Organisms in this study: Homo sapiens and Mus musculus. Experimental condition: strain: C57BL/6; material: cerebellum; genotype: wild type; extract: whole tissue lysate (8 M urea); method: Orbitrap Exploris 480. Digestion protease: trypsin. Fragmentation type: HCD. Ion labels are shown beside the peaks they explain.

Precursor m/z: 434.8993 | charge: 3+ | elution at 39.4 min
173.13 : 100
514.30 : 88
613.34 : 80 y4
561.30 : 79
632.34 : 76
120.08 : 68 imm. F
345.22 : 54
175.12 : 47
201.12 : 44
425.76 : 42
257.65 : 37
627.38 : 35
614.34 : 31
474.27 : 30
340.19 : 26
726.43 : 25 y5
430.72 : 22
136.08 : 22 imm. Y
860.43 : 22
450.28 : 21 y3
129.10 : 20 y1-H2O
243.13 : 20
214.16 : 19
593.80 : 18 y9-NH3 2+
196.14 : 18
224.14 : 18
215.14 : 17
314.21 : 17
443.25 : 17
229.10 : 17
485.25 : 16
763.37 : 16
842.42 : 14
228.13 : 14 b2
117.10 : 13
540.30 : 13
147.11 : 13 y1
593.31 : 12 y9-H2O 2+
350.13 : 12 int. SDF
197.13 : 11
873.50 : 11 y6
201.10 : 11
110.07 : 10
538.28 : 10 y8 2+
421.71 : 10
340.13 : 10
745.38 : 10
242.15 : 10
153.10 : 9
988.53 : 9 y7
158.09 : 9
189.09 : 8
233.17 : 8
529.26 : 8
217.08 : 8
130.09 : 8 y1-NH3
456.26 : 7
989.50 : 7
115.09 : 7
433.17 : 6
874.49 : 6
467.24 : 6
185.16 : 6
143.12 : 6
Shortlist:
1) VQSDFIYFRK [confident]
Monoisotopic mass: 1301.6768 Da
Intensity explained: 23%
Bonds covered: 7 of 9
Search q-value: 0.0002
From protein: DENN domain-containing protein 11 (Dennd11, Q3UHG7)
Order taken from the database: V1-Q2, F8-R9
Likely also present: TVIEPMASEGLR, charge 3, m/z 434.90; its peaks: 175.12 y1; 201.12 b2; 314.21 b3; 345.22 y3; 443.25 b4; 474.27 y4; 540.30 b5; 561.30 y5; 632.34 y6; 763.37 y7; 860.43 y8